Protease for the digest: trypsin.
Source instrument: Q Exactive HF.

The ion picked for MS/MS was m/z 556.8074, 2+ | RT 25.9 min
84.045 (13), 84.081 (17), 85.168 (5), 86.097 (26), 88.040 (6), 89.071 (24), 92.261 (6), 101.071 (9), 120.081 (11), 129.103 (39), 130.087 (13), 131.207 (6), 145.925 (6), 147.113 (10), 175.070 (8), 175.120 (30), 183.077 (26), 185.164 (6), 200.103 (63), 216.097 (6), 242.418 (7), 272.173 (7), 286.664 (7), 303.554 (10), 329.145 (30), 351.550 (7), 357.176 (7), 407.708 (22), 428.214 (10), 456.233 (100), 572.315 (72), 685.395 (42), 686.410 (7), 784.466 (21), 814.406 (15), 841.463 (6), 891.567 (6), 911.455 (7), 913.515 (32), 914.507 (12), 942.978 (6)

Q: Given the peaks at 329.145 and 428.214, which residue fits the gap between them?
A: With a residue mass of 99.068, valine (V) matches the gap of 99.069.

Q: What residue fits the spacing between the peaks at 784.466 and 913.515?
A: Here the gap is 129.049, a match for glutamate (E) with its residue mass of 129.043.

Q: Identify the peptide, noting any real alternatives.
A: AQEVLPTQAR
Match confidence: 99%
Not ruled out: n/a

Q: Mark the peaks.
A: 175.12 y1+, 572.32 y5+, 286.66 y5++, 685.40 y6+, 784.47 y7+, 913.52 y8+, 200.10 b2+, 329.15 b3+, 428.21 b4+, 183.08 b2-NH3+, 357.18 internal-QEV, 84.05 immonium E-H2O, 86.10 immonium L/I, 101.07 immonium Q

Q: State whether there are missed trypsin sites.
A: Zero.

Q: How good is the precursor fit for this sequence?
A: Compared with the calculated m/z (556.8066), the error amounts to +1.5 ppm.

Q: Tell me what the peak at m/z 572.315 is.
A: The annotation at m/z 572.315 is y5+, which stands for the last 5 residues (PTQAR), charge 1+.

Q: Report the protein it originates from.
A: Conserved oligomeric Golgi complex subunit 1 (COG1, E1BK29), residues 675 to 684.